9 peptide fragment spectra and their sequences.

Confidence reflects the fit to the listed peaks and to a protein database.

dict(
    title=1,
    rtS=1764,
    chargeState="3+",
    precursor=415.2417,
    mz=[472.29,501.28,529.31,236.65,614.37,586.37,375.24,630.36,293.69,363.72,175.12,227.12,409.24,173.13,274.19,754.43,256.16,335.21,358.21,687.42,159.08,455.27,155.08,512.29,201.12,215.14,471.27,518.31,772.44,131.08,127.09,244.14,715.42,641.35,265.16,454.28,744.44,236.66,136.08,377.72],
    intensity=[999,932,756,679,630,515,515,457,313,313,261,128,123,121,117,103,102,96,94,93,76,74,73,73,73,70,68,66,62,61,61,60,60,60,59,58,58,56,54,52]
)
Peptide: SRLSGLTGPTVR, probability 0.99
Intensity explained: 88% | Observed mass: 1242.703 Da
Peak identities:
175.12 y1 +R
274.19 y2 +V
375.24 y3 +T
472.29 y4 +P
236.65 y4++
529.31 y5 +G
265.16 y5++
630.36 y6 +T
244.14 b2 +SR
501.28 b5 +LSG
614.37 b6 +L
715.42 b7 +T
358.21 b7++
772.44 b8 +G
454.28 y4-H2O
455.27 y4-NH3
512.29 y5-NH3
256.16 y5-H2O++
227.12 b2-NH3
754.43 b8-H2O
377.72 b8-H2O++
586.37 a6
687.42 a7
744.44 a8
409.24 parent-H2O+++
127.09 internal GP-CO
131.08 internal TG-CO
155.08 internal GP
159.08 internal TG
173.13 internal LS-CO
201.12 internal LS
215.14 internal LT

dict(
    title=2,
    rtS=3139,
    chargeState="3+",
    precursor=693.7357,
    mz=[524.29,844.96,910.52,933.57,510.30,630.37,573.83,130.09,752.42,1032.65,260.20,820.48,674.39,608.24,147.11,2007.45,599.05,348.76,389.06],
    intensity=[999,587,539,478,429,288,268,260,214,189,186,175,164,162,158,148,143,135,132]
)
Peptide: RLIDNGLGAHVLSSSVSLLK, probability 0.90
Intensity explained: 70% | Observed mass: 2078.185 Da
Peak identities:
147.11 y1 +K
260.20 y2 +L
820.48 y8
933.57 y9 +L
910.52 b9
524.29 b10++ +H
573.83 b11++ +V
630.37 b12++ +L
130.09 y1-NH3
844.96 b17-H2O++

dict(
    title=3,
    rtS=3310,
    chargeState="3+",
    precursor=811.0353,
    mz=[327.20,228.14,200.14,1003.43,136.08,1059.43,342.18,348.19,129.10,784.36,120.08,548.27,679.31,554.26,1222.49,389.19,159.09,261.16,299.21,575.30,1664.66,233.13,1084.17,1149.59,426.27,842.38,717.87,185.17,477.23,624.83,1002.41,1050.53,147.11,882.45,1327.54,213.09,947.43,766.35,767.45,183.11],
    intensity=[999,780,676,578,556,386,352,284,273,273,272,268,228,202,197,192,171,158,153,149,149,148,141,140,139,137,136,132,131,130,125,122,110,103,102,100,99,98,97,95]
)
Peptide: NLVVPPFPDTEYGC[Carbamidomethyl]YMAESNK, probability 0.99
Intensity explained: 77% | Observed mass: 2430.084 Da
Peak identities:
147.11 y1 +K
261.16 y2 +N
348.19 y3 +S
477.23 y4 +E
548.27 y5 +A
679.31 y6 +M
842.38 y7 +Y
1002.41 y8 +C[Carbamidomethyl]
1059.43 y9 +G
1222.49 y10 +Y
1664.66 y14
1003.43 y17++ +PPF
228.14 b2 +NL
327.20 b3 +V
426.27 b4 +V
767.45 b7 +PPF
129.10 y1-H2O
200.14 a2
299.21 a3
213.09 internal PD
342.18 internal PPF
554.26 internal PPFPD
120.08 imm(F)
136.08 imm(Y)

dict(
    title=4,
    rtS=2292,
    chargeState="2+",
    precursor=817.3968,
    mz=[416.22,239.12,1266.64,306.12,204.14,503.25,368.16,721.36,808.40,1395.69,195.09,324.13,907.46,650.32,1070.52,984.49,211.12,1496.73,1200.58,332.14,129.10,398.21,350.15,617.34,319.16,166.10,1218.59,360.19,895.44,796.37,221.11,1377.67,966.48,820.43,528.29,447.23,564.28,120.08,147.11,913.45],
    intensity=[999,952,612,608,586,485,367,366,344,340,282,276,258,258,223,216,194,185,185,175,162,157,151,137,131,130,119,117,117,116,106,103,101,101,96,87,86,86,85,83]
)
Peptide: HTEPVYSVAFSPDGK, probability 0.99
Intensity explained: 85% | Observed mass: 1632.779 Da
Peak identities:
147.11 y1 +K
204.14 y2 +G
319.16 y3 +D
416.22 y4 +P
503.25 y5 +S
650.32 y6 +F
721.36 y7 +A
820.43 y8 +V
907.46 y9 +S
1070.52 y10 +Y
1266.64 y12 +PV
1395.69 y13 +E
1496.73 y14 +T
239.12 b2 +HT
368.16 b3 +E
564.28 b5 +PV
913.45 b8 +YSV
984.49 b9 +A
1218.59 b11 +FS
129.10 y1-H2O
398.21 y4-H2O
1377.67 y13-H2O
221.11 b2-H2O
350.15 b3-H2O
796.37 b7-H2O
895.44 b8-H2O
966.48 b9-H2O
1200.58 b11-H2O
211.12 a2
808.40 parent-H2O++
360.19 internal PVY
447.23 internal PVYS
617.34 internal PVYSVA
120.08 imm(F)

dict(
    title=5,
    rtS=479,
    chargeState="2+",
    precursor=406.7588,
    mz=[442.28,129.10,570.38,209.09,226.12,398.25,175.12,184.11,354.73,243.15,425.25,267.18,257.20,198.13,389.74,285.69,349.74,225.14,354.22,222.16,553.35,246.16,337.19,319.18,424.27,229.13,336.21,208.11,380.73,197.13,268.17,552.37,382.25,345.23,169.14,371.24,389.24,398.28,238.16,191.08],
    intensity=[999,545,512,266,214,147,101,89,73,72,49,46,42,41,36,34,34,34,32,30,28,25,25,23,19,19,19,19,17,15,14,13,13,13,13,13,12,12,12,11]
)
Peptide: NKKPVAR, probability 0.99
Intensity explained: 65% | Observed mass: 811.503 Da
Peak identities:
175.12 y1 +R
246.16 y2 +A
345.23 y3 +V
442.28 y4 +P
570.38 y5 +K
285.69 y5++
349.74 y6++ +K
243.15 b2 +NK
371.24 b3 +K
229.13 y2-NH3
424.27 y4-H2O
425.25 y4-NH3
553.35 y5-NH3
225.14 b2-H2O
226.12 b2-NH3
354.22 b3-NH3
398.25 parent-NH3++
169.14 internal PV-CO
197.13 internal PV
257.20 internal KK
268.17 internal PVA

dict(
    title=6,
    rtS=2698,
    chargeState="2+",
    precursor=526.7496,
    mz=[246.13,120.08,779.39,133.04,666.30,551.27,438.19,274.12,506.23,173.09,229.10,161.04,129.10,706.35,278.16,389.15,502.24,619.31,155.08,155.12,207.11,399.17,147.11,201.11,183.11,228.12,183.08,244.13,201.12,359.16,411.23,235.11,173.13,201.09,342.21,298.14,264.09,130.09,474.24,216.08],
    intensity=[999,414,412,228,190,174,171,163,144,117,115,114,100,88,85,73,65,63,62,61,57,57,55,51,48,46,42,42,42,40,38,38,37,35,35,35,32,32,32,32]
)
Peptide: C[Carbamidomethyl]IIDIC[Carbamidomethyl]MK, probability 0.99
Intensity explained: 60% | Observed mass: 1051.485 Da
Peak identities:
147.11 y1 +K
278.16 y2 +M
438.19 y3 +C[Carbamidomethyl]
551.27 y4 +I
666.30 y5 +D
779.39 y6 +I
274.12 b2 +C[Carbamidomethyl]I
502.24 b4 +ID
129.10 y1-H2O
130.09 y1-NH3
133.04 a1
246.13 a2
474.24 a4
342.21 internal IID
389.15 internal DIC[Carbamidomethyl]

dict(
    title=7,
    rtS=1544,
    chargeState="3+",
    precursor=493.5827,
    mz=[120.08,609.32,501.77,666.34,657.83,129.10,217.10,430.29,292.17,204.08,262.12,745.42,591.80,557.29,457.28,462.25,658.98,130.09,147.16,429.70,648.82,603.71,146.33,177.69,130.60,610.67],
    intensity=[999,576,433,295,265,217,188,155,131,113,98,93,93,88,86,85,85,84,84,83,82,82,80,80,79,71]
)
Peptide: FNSQSQELDRVR, probability 0.90
Intensity explained: 62% | Observed mass: 1477.726 Da
Peak identities:
430.29 y3 +RVR
501.77 y8++
609.32 y10++ +SQ
666.34 y11++ +N
262.12 b2 +FN
557.29 y9-NH3++
657.83 y11-NH3++
120.08 imm(F)

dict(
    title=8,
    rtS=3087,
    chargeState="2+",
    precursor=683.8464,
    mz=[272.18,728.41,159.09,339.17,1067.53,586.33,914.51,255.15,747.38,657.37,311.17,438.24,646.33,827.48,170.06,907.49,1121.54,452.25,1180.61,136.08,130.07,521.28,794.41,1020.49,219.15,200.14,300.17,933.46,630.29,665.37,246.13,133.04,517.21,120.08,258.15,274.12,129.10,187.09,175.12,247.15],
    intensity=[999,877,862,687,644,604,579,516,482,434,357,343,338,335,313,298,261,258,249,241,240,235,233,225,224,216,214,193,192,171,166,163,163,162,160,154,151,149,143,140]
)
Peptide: WLC[Carbamidomethyl]LENIYQK, probability 0.99
Intensity explained: 37% | Observed mass: 1365.678 Da
Peak identities:
438.24 y3 +YQK
665.37 y5 +NI
794.41 y6 +E
907.49 y7 +L
1067.53 y8 +C[Carbamidomethyl]
1180.61 y9 +L
300.17 b2 +WL
129.10 y1-H2O
258.15 y2-NH3
272.18 a2
517.21 internal C[Carbamidomethyl]LEN
133.04 imm(C(cam))
136.08 imm(Y)
159.09 imm(W)

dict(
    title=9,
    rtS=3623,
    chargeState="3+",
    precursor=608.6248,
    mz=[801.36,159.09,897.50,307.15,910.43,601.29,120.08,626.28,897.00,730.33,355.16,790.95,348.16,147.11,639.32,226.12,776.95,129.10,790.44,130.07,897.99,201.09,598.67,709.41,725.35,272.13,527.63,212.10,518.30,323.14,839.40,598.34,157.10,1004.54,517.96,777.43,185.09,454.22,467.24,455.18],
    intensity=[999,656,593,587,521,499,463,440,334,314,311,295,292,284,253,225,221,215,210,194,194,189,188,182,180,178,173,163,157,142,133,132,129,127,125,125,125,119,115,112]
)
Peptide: VGDPQEVNAIAEFFC[Carbamidomethyl]K, probability 0.99
Intensity explained: 59% | Observed mass: 1822.853 Da
Peak identities:
147.11 y1 +K
307.15 y2 +C[Carbamidomethyl]
454.22 y3 +F
601.29 y4 +F
730.33 y5 +E
801.36 y6 +A
157.10 b2 +VG
272.13 b3 +D
626.28 b6 +PQE
725.35 b7 +V
839.40 b8 +N
910.43 b9 +A
129.10 a2
201.09 internal AE
226.12 internal PQ
348.16 internal AEF
355.16 internal PQE
455.18 internal FFC[Carbamidomethyl]
639.32 internal PQEVNA
120.08 imm(F)

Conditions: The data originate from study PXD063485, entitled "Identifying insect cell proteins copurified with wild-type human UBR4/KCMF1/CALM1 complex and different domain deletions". Organism of origin: Trichoplusia ni. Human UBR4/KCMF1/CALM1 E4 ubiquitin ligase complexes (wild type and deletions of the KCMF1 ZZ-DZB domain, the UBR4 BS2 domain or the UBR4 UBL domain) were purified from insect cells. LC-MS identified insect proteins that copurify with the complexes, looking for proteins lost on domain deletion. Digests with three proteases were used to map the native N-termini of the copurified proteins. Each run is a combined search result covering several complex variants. The sample: strain: High Five cells; material: purified recombinant human UBR4/KCMF1/CALM1 complex with copurified insect proteins; extract: HisTrap affinity and size-exclusion purification. Peptides were generated by digestion with trypsin. Fragment spectra were generated by HCD and measured on Orbitrap Exploris 480.